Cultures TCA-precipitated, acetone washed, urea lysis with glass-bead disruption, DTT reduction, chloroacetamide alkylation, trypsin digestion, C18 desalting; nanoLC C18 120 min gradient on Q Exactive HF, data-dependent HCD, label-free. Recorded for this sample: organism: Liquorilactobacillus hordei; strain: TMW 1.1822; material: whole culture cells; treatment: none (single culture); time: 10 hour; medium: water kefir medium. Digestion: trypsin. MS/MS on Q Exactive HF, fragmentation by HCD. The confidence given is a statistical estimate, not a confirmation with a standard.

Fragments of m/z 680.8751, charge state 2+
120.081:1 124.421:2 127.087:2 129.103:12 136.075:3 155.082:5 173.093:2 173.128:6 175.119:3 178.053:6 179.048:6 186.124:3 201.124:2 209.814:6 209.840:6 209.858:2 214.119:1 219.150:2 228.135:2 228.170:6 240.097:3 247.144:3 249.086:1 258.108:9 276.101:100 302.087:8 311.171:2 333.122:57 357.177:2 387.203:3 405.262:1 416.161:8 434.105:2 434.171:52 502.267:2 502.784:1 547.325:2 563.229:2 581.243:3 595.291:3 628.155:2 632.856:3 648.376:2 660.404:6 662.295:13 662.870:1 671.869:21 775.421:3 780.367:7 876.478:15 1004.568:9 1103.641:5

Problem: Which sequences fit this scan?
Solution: EQVKTDLATVTR - 99%

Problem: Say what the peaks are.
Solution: 175.119 (y1) | 240.097 (b2-H2O) | 258.108 (b2) | 357.177 (b3) | 502.784 (y9++) | 547.325 (y5) | 660.404 (y6) | 671.869 (precursor-H2O++) | 775.421 (y7) | 876.478 (y8) | 1004.568 (y9) | 1103.641 (y10)

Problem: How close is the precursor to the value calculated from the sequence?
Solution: The calculated m/z is 680.8752, so the error is -0.1 ppm.

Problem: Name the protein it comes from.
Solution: Uncharacterized protein (BSQ49_01345, A0A3Q8C8H9, Liquorilactobacillus hordei), residues 97 to 108.

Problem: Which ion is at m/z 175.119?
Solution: The ion at m/z 175.119 is y1, corresponding to the last residue (R), charge 1+.

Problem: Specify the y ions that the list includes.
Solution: y1, y5, y6, y7, y8, y9 and y10.